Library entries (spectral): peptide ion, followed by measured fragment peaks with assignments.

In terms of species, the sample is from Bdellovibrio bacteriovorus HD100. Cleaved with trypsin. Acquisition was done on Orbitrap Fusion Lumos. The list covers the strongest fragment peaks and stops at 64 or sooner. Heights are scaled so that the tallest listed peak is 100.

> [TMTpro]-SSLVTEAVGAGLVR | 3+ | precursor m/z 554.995
1) (120.081 13)
2) (175.119 13) (y1)
3) (183.112 5)
4) (203.102 4) (TE-CO internal)
5) (213.087 5) (TE-H2O internal)
6) (226.813 6)
7) (226.829 10)
8) (227.102 4)
9) (231.097 12) (TE internal)
10) (257.161 5) (y2-NH3)
11) (271.176 4)
12) (274.187 3) (y2)
13) (299.172 4) (AVGA internal)
14) (302.134 7) (TEA internal)
15) (320.689 6)
16) (323.225 5)
17) (334.688 6)
18) (346.220 7)
19) (370.246 5) (y3-NH3)
20) (378.545 9)
21) (387.737 39)
22) (396.743 16)
23) (402.235 15)
24) (414.279 7)
25) (434.574 30)
26) (440.578 9)
27) (442.272 15)
28) (444.293 17) (y4)
29) (452.258 17)
30) (461.267 10) (b2-H2O)
31) (479.279 25) (b2)
32) (515.328 13) (y5)
33) (564.368 13) (a3)
34) (567.313 3)
35) (572.350 100) (y6)
36) (591.357 5)
37) (592.362 90) (b3)
38) (602.851 6)
39) (616.847 6)
40) (651.359 8)
41) (660.361 6)
42) (663.436 4) (a4)
43) (665.383 5)
44) (671.419 42) (y7)
45) (691.431 53) (b4)
46) (708.890 2)
47) (742.456 33) (y8)
48) (744.425 2)
49) (745.346 2)
50) (774.468 25) (b5-H2O)
51) (780.410 3)
52) (792.477 12) (b5)
53) (853.490 3) (y9-H2O)
54) (871.497 14) (y9)
55) (881.454 4)
56) (882.457 4)
57) (903.507 2) (b6-H2O)
58) (921.519 8) (b6)
59) (943.576 2)
60) (944.572 5)
61) (972.547 17) (y10)
62) (992.554 8) (b7)
63) (994.538 4)
64) (1123.579 2)
Conf.: near certain, 99%

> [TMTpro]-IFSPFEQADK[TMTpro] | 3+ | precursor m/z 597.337
1) (217.133 15) (PF-CO internal)
2) (226.818 27)
3) (226.833 4)
4) (230.170 4)
5) (233.180 4)
6) (240.098 11) (EQ-H2O internal)
7) (245.128 12) (PF internal)
8) (258.108 3) (EQ internal)
9) (277.118 3) (FE internal)
10) (283.677 4) (y2 2+)
11) (305.214 13) (intact tag)
12) (317.697 12)
13) (366.223 6)
14) (374.170 15) (PFE internal)
15) (374.216 8) (y4-H2O 2+)
16) (375.228 6)
17) (388.288 8)
18) (390.303 13) (a1)
19) (418.298 39) (b1)
20) (433.204 1)
21) (439.232 2) (y5-NH3 2+)
22) (442.275 2)
23) (451.320 48) (y1)
24) (461.303 2)
25) (467.751 2)
26) (477.009 2)
27) (502.228 4) (PFEQ internal)
28) (508.339 4)
29) (537.372 3) (a2)
30) (548.336 2) (y2-H2O)
31) (565.366 37) (b2)
32) (566.345 64) (y2)
33) (624.405 9) (a3)
34) (634.387 54) (b3-H2O)
35) (635.312 5)
36) (637.383 44) (y3)
37) (652.400 100) (b3)
38) (734.438 2)
39) (745.301 2)
40) (747.430 2) (y4-H2O)
41) (748.417 10) (y4-NH3)
42) (765.442 13) (y4)
43) (790.924 2)
44) (791.423 4)
45) (847.960 2)
46) (859.447 5)
47) (868.521 8) (a5)
48) (876.472 4) (y5-H2O)
49) (883.479 2)
50) (894.485 5) (y5)
51) (896.518 21) (b5)
52) (987.458 2)
53) (997.569 3) (a6)
54) (998.572 4) (a6 isotope)
55) (1024.533 2) (y6-NH3)
56) (1025.562 9) (b6)
57) (1042.570 2)
58) (1232.421 1)
Conf.: near certain, 99%

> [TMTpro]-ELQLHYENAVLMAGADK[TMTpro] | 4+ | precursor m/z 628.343
1) (120.080 19)
2) (136.075 68) (immonium Y)
3) (201.086 4)
4) (226.817 20)
5) (229.118 8)
6) (230.170 3)
7) (233.179 7)
8) (235.144 9)
9) (263.138 6)
10) (295.687 4)
11) (305.214 7) (intact tag)
12) (342.219 3)
13) (359.706 8)
14) (360.207 12)
15) (388.287 6)
16) (392.182 3)
17) (404.282 10)
18) (441.738 18)
19) (442.239 19)
20) (451.319 69) (y1)
21) (463.274 9) (b5 2+)
22) (491.774 11)
23) (518.321 12)
24) (552.366 54)
25) (566.345 14) (y2)
26) (589.362 15)
27) (590.364 20)
28) (609.325 8) (b7 2+)
29) (635.441 4)
30) (666.349 16) (b8 2+)
31) (694.405 12) (y4)
32) (699.436 19)
33) (700.438 29)
34) (701.867 53) (b9 2+)
35) (718.404 63)
36) (719.407 100)
37) (751.400 27) (b10 2+)
38) (807.944 8) (b11 2+)
39) (854.478 4)
40) (855.481 5)
41) (881.466 26)
42) (882.469 55)
43) (883.472 74)
44) (900.515 10)
45) (918.428 3)
46) (920.450 4)
47) (925.546 3) (b5)
48) (981.536 8)
49) (982.543 10)
50) (1110.592 3)
51) (1111.579 6)
52) (1181.621 2)
53) (1183.627 5)
54) (1797.039 1)
55) (2000.597 1)
56) (2263.253 2)
57) (2301.203 2)
58) (2341.828 1)
Conf.: near certain, 99%